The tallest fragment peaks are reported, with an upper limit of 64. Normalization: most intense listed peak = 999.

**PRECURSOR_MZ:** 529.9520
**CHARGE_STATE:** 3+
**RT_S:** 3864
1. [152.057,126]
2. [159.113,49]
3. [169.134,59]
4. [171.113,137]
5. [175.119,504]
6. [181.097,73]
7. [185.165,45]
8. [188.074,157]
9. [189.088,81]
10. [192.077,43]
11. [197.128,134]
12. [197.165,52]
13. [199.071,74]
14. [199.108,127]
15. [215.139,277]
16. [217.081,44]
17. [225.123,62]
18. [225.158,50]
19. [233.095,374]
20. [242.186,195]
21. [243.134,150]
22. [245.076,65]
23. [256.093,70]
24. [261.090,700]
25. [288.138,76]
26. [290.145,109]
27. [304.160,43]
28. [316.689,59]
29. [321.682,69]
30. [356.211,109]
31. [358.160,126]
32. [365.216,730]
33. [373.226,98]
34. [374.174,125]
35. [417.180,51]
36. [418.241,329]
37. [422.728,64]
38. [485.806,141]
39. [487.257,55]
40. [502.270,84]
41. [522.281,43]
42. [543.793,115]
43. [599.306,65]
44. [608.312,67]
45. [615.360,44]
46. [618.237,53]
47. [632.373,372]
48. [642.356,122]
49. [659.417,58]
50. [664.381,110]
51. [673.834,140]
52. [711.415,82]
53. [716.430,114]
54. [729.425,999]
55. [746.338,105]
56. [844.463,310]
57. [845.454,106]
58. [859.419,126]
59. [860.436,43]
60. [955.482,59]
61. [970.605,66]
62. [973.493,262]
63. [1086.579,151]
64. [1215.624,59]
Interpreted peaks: 175.119 -> y1, 290.145 -> y2, 418.241 -> y3, 632.373 -> y5, 316.689 -> y5^2, 729.425 -> y6, 365.216 -> y6^2, 422.728 -> y7^2, 973.493 -> y8, 1086.579 -> y9, 543.793 -> y9^2, 1215.624 -> y10, 608.312 -> y10^2, 673.834 -> y11^2, 242.186 -> b2, 373.226 -> b3, 502.270 -> b4, 859.419 -> b7, 711.415 -> y6-H2O, 356.211 -> y6-H2O^2, 955.482 -> y8-H2O, 599.306 -> y10-H2O^2, 225.158 -> b2-NH3, 171.113 -> int(PT-CO), 181.097 -> int(PT-H2O), 197.128 -> int(TI-H2O), 199.108 -> int(PT), 215.139 -> int(TI), 217.081 -> int(ED-CO), 225.123 -> int(EI-H2O), 233.095 -> int(ME-CO), 243.134 -> int(EI), 245.076 -> int(ED), 261.090 -> int(ME), 358.160 -> int(IED), 374.174 -> int(MEI)
Proposed sequence: LKMEIEDPTIKDR
Confidence in the match: very strong
Other contenders: -
Modifications: none
Elemental formula: C68H118N18O23S
Calculated monoisotopic mass: 1586.8338 Da
Matched intensity: 75%
Bonds covered: 10 of 12
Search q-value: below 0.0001
Protein: Transcription termination factor Rho (rho, Q5LLM8)
Organism: Ruegeria pomeroyi
Neutral mass: 1586.834 Da
Residues the ladder does not order: L1-K2, T9-I10

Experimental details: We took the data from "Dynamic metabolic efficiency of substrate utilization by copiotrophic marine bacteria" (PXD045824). Species listed for the study: Alteromonas macleodii and Ruegeria pomeroyi DSS-3. Sample conditions: strain: DSS-3; material: cells; medium: glucose + acetate. Digestion of the proteins employed trypsin. Data acquired on Orbitrap Fusion.